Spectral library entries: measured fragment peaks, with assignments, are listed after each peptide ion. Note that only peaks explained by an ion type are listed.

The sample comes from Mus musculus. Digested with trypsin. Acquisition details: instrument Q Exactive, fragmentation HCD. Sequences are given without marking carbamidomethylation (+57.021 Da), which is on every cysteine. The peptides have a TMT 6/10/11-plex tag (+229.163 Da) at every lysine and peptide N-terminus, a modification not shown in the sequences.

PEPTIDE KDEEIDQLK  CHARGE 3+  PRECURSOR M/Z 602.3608
102.055 10 <E immonium>
230.171 100 <cleaved tag>
351.731 51 <b2++>
376.276 89 <y1>
416.253 11 <b3++>
416.753 11 <b3++ 13C>
480.775 35 <b4++>
489.361 18 <y2>
537.317 9 <b5++>
594.830 47 <b6++>
600.393 12 <y3-NH3>
617.420 29 <y3>
732.445 13 <y4>
845.529 5 <y5>
Estimated confidence: very high, 99%

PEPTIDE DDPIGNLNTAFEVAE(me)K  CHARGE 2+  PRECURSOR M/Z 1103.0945
120.081 5 <F immonium>
230.170 43 <cleaved tag>
345.197 32 <b1>
376.276 19 <y1>
442.214 5 <b2-H2O>
460.224 100 <b2>
519.334 13 <y2>
557.277 9 <b3>
590.371 18 <y3>
642.365 6 <a4>
670.361 6 <b4>
689.439 9 <y4>
727.383 4 <b5>
818.483 3 <y5>
841.424 8 <b6>
954.507 4 <b7>
965.554 5 <y6>
Estimated confidence: high, 90%

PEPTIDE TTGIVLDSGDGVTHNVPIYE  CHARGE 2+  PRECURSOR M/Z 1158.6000
110.072 100 <H immonium>
136.076 23 <Y immonium>
183.149 41 <int(PI-CO)>
211.119 9 <int(TH-CO)>
211.144 27 <int(PI)>
230.171 40 <cleaved tag>
239.114 33 <int(TH)>
252.109 37 <int(HN)>
303.223 8 <a1>
311.124 33 <y2>
331.218 22 <b1>
335.147 7 <int(THN-H2O)>
351.178 10 <int(HNV)>
353.157 29 <int(THN)>
374.208 10 <int(PIY)>
432.266 14 <b2>
489.288 42 <b3>
521.261 16 <y4>
574.377 25 <a4>
602.372 67 <b4>
701.440 61 <b5>
782.911 8 <b14-H2O++>
814.525 28 <b6>
839.935 9 <b15-H2O++>
848.939 39 <b15++>
898.474 9 <b16++>
929.551 64 <b7>
1188.632 24 <b10>
1245.654 16 <b11>
1344.721 20 <b12>
1427.763 17 <b13-H2O>
1445.772 13 <b13>
Estimated confidence: very high, 99%